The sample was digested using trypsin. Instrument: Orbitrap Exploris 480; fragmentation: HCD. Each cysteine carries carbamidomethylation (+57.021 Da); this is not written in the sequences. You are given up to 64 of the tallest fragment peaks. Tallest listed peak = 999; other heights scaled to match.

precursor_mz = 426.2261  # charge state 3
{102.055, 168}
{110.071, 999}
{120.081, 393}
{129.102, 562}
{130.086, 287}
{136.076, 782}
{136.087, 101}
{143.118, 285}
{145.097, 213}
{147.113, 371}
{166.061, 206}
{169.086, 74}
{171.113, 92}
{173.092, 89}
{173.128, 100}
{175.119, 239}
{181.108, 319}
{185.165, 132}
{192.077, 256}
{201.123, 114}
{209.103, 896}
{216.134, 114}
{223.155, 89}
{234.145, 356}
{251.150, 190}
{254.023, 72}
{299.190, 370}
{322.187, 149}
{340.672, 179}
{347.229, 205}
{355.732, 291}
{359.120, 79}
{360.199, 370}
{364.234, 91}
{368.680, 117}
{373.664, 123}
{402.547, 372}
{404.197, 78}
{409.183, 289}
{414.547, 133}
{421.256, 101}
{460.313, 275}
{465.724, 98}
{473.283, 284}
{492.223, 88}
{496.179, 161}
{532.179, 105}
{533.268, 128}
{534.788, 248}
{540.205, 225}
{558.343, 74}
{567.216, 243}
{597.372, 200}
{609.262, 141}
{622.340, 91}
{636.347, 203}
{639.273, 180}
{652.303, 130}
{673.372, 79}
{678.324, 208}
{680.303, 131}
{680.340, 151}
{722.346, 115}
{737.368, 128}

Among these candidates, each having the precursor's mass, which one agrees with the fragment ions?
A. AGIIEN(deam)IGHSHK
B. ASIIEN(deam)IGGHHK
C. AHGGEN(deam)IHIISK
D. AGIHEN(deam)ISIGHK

Which one? C, AHGGEN(deam)IHIISK.

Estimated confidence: highly likely
Assigned peaks: 102.055 = imm E; 110.071 = imm H; 129.102 = y1-H2O+; 130.086 = y1-NH3+; 147.113 = y1+; 173.128 = internal-IS-CO; 181.108 = a2+; 201.123 = internal-IS; 209.103 = b2+; 216.134 = y2-H2O+; 223.155 = internal-IH-CO; 234.145 = y2+; 251.150 = internal-IH; 299.190 = y5++; 347.229 = y3+; 355.732 = y6++; 359.120 = internal-GGEN(deam); 364.234 = internal-IHI; 402.547 = y11+++; 409.183 = b8++; 460.313 = y4+; 465.724 = b9++; 534.788 = y10++; 567.216 = b6+; 597.372 = y5+; 652.303 = a7+; 680.303 = b7+